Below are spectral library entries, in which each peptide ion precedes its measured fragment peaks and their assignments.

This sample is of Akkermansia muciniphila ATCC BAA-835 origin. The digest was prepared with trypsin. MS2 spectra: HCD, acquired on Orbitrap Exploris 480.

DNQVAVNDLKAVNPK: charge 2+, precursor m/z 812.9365
1168.668 ... 999 = y11+
358.136 ... 792 = b3+
998.564 ... 557 = y9+
1097.631 ... 441 = y10+
244.166 ... 406 = y2+
457.204 ... 365 = b4+
807.447 ... 358
1267.725 ... 324
101.071 ... 292 = immonium Q
516.314 ... 291
403.230 ... 280
332.193 ... 267
906.009 ... 231
230.077 ... 223 = b2+
358.209 ... 220 = y3+
298.213 ... 217
369.251 ... 197
129.102 ... 197 = y1-H2O+
667.416 ... 195
528.331 ... 180
804.425 ... 178 = precursor-NH3++
528.241 ... 167 = b5+
740.435 ... 153
584.839 ... 150 = y11++
341.108 ... 144 = b3-NH3+
247.104 ... 140
970.056 ... 140
884.514 ... 138 = y8+
769.498 ... 137 = y7+
796.508 ... 137
1381.709 ... 136 = b13+
634.372 ... 135 = y12++
411.298 ... 123
755.414 ... 123
770.448 ... 122
1034.087 ... 120
511.215 ... 114 = b5-NH3+
1268.713 ... 112
1151.634 ... 112 = y11-NH3+
629.403 ... 110
Confidence: confident

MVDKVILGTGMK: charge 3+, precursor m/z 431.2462
493.244 ... 999 = y5+
606.328 ... 880 = y6+
104.053 ... 852 = immonium M
129.102 ... 751 = y1-H2O+
719.412 ... 704 = y7+
203.121 ... 655 = a2+
237.123 ... 573
818.481 ... 420 = y8+
573.308 ... 383 = b5+
147.113 ... 381 = y1+
513.801 ... 319
244.130 ... 288 = DK internal
186.087 ... 285
343.197 ... 277 = VDK internal
686.392 ... 246 = b6+
335.173 ... 212 = y3+
473.791 ... 199 = y9++
158.100 ... 199
436.220 ... 197 = y4+
457.259 ... 197
580.839 ... 192 = y11++
531.306 ... 188 = y10++
246.181 ... 184
226.118 ... 181
475.234 ... 174 = y5-H2O+
231.117 ... 173 = b2+
442.269 ... 164 = VDKV internal
329.701 ... 141
285.156 ... 139
136.076 ... 133
456.754 ... 121
555.286 ... 118
474.228 ... 116
130.086 ... 115 = y1-NH3+
325.186 ... 113
278.154 ... 110 = y2+
265.119 ... 107
913.514 ... 106
513.300 ... 106
305.702 ... 98
Confidence: fairly confident

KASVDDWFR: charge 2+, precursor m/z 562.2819
924.422 ... 999 = y7+
995.459 ... 998 = y8+
129.102 ... 876
321.724 ... 735
508.266 ... 324 = y3+
738.320 ... 290 = y5+
1043.516 ... 236
623.295 ... 224 = y4+
175.119 ... 218 = y1+
553.770 ... 193 = precursor-NH3++
728.415 ... 179
837.388 ... 162 = y6+
201.105 ... 139
553.274 ... 125 = precursor-H2O++
516.330 ... 115
472.271 ... 112
200.139 ... 111 = b2+
742.435 ... 110
556.646 ... 108
556.980 ... 107
155.118 ... 93
627.874 ... 88
811.455 ... 79
101.107 ... 79 = a1+
183.113 ... 73 = b2-NH3+
616.294 ... 72 = b6+
678.394 ... 68
1005.435 ... 63
663.894 ... 61
906.411 ... 60 = y7-H2O+
627.372 ... 57
182.130 ... 55 = b2-H2O+
977.448 ... 54 = y8-H2O+
764.943 ... 51
708.394 ... 49
664.406 ... 43
544.769 ... 42
120.081 ... 42 = immonium F
719.419 ... 41
585.326 ... 40
Confidence: confident